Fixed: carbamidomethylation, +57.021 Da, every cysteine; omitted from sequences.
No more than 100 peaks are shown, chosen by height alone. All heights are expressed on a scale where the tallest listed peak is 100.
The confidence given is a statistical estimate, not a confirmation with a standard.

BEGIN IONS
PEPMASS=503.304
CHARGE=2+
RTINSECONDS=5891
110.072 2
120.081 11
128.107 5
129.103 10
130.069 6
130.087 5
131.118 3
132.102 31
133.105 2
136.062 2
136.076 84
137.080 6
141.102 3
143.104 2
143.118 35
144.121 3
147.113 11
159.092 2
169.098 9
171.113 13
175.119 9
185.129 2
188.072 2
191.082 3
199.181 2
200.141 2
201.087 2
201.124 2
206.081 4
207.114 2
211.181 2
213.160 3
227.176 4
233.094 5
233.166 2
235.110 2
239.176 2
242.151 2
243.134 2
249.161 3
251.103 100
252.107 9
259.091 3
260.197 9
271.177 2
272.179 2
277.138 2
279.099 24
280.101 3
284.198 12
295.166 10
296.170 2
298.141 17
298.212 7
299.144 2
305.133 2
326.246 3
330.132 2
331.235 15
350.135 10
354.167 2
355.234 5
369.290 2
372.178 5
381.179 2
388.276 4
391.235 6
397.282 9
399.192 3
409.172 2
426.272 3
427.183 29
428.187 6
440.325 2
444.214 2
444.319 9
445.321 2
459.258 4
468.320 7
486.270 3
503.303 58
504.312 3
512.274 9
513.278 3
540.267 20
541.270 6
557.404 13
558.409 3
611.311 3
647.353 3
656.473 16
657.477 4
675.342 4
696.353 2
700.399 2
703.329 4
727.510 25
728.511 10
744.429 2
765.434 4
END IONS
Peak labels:
y1+ +K 147.11
y2+ +L 260.20
y3+ +A 331.24
y4+ +I 444.32
y5+ +L 557.40
y6+ +V 656.47
y7+ +A 727.51
b2+ +DY 279.10
b3+ +A 350.14
y1-H2O+ 129.10
y1-NH3+ 130.09
a2+ 251.10
parent++ 503.30
int. AV-CO 143.12
int. AV 171.11
int. IA 185.13
int. LI-CO 199.18
int. YA-CO 207.11
int. VL 213.16
int. LI 227.18
int. YA 235.11
int. AVL 284.20
int. LIA 298.21
int. VLI 326.25
int. AVLI 397.28
Imm-Y 136.08
Imm-Y isotope 137.08
int. AV-CO isotope 144.12
a2+ isotope 252.11
b2+ isotope 280.10
y4+ isotope 445.32
y5+ isotope 558.41
y6+ isotope 657.48
y7+ isotope 728.51
Peptide call: DYAVLIALK [0.99]
PTMs: none; Molecular formula: C48H80N10O13; Monoisotopic mass: 1004.5906 Da; Protein match: Proteasome subunit alpha type (A0A8R1WES0); Position in protein: 42-50; Order not fixed by the main ion series: D1-Y2

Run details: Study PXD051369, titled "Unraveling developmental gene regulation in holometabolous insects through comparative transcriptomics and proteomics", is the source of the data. Source species: Bombyx mori. Sample conditions: material: whole animal; time: pupa, day 3 post-pupation; stage: pupa. Enzyme used for proteolysis: trypsin. The instrument in this experiment was Orbitrap Exploris 480; ions were fragmented by HCD.